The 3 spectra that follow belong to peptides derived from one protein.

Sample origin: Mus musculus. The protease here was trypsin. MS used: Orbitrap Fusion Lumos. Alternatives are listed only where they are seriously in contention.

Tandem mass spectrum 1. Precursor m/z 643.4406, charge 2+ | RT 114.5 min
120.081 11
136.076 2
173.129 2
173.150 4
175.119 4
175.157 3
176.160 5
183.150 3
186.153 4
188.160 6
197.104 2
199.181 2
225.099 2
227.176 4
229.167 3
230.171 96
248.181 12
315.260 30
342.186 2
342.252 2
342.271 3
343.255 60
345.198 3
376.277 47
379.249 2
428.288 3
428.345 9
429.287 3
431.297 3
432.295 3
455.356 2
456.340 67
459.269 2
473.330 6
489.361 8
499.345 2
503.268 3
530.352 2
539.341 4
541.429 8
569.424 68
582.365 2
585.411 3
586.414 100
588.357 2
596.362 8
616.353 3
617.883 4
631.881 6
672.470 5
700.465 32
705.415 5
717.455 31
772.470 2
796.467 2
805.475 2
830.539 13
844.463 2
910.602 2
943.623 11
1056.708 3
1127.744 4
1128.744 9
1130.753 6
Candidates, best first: {"[TMT6plex]-LLLMPLK[TMT6plex]": "99%"}
Matched peaks: 199.181 [int. LL-CO], 227.176 [int. LL], 230.171 [whole tag], 315.260 [a1], 342.186 [int. LMP], 343.255 [b1], 376.277 [y1], 428.345 [a2], 456.340 [b2], 489.361 [y2], 541.429 [a3], 569.424 [b3], 586.414 [y3], 672.470 [a4], 700.465 [b4], 717.455 [y4], 830.539 [y5], 910.602 [b6], 943.623 [y6]

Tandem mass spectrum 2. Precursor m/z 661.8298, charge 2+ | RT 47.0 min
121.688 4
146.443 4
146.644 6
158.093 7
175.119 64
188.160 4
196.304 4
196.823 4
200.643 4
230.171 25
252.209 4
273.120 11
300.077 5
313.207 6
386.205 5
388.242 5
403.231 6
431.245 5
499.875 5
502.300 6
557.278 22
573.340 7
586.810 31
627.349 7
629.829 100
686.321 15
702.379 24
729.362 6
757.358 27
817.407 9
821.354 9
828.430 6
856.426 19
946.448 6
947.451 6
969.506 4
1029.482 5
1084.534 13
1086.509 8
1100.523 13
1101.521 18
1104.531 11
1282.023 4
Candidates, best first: {"[TMT6plex]-M[Oxidation]EDEAVLDR": "99%"}
Matched peaks: 158.093 [y1-NH3], 175.119 [y1], 230.171 [whole tag], 273.120 [y2-NH3], 386.205 [y3-NH3], 403.231 [y3], 502.300 [y4], 557.278 [b3-CH4SO], 573.340 [y5], 629.829 [p-CH4SO²⁺], 686.321 [b4-CH4SO], 702.379 [y6], 757.358 [b5-CH4SO], 817.407 [y7], 821.354 [b5], 856.426 [b6-CH4SO], 946.448 [y8], 947.451 [y8+i], 969.506 [b7-CH4SO], 1084.534 [b8-CH4SO]

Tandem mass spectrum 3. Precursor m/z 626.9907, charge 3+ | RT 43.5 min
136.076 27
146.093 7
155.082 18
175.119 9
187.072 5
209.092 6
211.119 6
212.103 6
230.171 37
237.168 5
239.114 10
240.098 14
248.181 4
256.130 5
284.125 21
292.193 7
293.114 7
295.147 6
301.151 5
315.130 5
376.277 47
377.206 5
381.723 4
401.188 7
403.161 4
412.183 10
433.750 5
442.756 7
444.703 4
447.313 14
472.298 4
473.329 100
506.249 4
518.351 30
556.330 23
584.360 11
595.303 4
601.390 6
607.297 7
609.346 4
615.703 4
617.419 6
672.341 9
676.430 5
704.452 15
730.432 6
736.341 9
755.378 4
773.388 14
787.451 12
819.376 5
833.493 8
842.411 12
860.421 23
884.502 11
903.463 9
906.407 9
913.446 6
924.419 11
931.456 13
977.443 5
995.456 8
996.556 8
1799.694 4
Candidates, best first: {"[TMT6plex]-M[Oxidation]ETETSAPGEQPK[TMT6plex]": "99%"}
Matched peaks: 230.171 [whole tag], 237.168 [y2²⁺], 256.130 [int. SAP], 284.125 [int. PGE], 315.130 [int. GEQ], 376.277 [y1], 377.206 [b1], 412.183 [int. PGEQ], 433.750 [y6-H2O²⁺], 442.756 [y6²⁺], 473.329 [y2], 506.249 [b2], 584.360 [y3-NH3], 601.390 [y3], 607.297 [b3], 672.341 [b4-CH4SO], 730.432 [y4], 736.341 [b4], 773.388 [b5-CH4SO], 787.451 [y5], 819.376 [b5-H2O], 860.421 [b6-CH4SO], 884.502 [y6], 906.407 [b6-H2O], 924.419 [b6], 931.456 [b7-CH4SO], 977.443 [b7-H2O], 995.456 [b7]

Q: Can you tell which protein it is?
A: Electrogenic sodium bicarbonate cotransporter 1 (Slc4a4, O88343).

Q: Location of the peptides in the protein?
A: MEDEAVLDR (1-9), METETSAPGEQPK (857-869), LLLMPLK (928-934).

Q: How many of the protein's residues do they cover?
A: covered=29; length=1079 residues; coverage=3%